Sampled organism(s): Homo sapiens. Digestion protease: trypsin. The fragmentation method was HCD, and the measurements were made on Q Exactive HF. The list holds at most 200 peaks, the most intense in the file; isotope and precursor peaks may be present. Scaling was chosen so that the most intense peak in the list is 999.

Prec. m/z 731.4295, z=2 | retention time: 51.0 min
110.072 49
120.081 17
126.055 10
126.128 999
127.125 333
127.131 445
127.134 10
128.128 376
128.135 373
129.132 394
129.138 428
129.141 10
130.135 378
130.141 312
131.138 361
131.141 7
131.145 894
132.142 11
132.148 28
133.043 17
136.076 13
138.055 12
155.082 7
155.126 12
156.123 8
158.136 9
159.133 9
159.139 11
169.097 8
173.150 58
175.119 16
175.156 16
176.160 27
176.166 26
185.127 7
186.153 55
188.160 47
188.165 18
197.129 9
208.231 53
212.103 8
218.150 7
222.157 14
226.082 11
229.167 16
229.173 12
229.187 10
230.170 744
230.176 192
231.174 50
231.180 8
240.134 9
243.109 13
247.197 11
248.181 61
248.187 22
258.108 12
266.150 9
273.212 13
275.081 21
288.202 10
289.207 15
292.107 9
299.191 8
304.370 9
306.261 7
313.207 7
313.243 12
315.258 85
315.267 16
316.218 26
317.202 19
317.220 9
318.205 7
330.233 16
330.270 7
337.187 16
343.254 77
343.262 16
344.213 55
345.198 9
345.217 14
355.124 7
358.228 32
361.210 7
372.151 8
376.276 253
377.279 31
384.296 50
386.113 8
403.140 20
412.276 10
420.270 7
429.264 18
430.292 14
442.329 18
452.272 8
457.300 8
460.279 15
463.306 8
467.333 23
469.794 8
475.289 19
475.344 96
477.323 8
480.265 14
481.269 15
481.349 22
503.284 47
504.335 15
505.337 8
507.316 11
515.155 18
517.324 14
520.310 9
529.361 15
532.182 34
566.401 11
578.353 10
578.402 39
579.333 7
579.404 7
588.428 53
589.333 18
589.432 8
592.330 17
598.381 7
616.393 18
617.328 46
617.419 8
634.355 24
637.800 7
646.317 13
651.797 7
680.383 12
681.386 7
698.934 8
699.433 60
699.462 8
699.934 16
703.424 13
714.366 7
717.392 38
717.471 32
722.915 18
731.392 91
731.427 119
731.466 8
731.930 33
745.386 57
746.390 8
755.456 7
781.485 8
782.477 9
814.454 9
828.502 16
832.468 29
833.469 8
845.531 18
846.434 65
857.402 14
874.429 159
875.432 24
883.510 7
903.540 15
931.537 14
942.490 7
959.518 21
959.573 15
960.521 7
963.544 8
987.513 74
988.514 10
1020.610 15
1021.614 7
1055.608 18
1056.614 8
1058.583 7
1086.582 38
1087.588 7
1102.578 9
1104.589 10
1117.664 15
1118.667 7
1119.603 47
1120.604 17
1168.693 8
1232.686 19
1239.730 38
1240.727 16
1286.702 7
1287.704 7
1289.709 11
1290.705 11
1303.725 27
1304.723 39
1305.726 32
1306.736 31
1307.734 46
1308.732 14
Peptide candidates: {"(tmt)-IC(cam)NQEIVK(tmt)": "near certain, 99%"}
Monoisotopic mass: 1460.8427 Da
Precursor error: +1.2 ppm
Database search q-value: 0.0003
Source protein: Vesicle transport protein SEC20 (BNIP1, Q12981)
Residues: 11-18
Precursor neutral mass: 1460.844 Da
Residues whose order the peaks leave open: none
Marked peaks: 376.276 y1; 475.344 y2; 588.428 y3; 717.471 y4; 845.531 y5; 959.573 y6; 1119.603 y7; 343.254 b1; 503.284 b2; 617.328 b3; 745.386 b4; 874.429 b5; 987.513 b6; 1086.582 b7; 699.462 y4-H2O; 828.502 y5-NH3; 1102.578 y7-NH3; 857.402 b5-NH3; 315.258 a1; 475.289 a2; 589.333 a3; 717.392 a4; 846.434 a5; 959.518 a6; 1058.583 a7; 722.915 prec-NH3(2+); 731.427 prec(2+); 372.151 int(NQE); 403.140 int(C(cam)NQ); 532.182 int(C(cam)NQE); 133.043 Imm-C(cam); 230.170 tag ion; 126.128 reporter ion; 127.125 reporter ion; 127.131 reporter ion; 127.134 reporter ion; 128.128 reporter ion; 128.135 reporter ion; 129.132 reporter ion; 129.138 reporter ion; 129.141 reporter ion; 130.135 reporter ion; 130.141 reporter ion; 131.138 reporter ion; 131.141 reporter ion; 131.145 reporter ion; 132.142 reporter ion 13C; 132.148 reporter ion 13C; 231.174 tag ion 13C; 377.279 y1 13C; 589.432 y3 13C; 731.930 prec(2+) 13C; 746.390 b4 13C; 875.432 b5 13C; 960.521 a6 13C; 988.514 b6 13C; 1087.588 b7 13C; 1120.604 y7 13C